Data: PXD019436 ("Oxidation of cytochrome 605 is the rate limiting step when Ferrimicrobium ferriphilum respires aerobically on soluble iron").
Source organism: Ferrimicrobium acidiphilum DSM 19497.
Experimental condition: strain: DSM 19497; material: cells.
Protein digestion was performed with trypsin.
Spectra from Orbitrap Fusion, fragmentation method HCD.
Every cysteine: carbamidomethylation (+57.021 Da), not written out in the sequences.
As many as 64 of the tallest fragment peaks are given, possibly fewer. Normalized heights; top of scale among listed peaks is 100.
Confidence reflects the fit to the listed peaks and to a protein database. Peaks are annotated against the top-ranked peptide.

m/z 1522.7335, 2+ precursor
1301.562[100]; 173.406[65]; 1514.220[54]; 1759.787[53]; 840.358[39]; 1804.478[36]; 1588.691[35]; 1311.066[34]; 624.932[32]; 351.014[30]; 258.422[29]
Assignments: 1301.562 y12; 1514.220 precursor-17^2+; 1759.787 y17; 1588.691 y15
Plausible peptides:
#1 GLALNLNLQYANGNTSVTQEM[+15.9949]DAYASAAK: 60%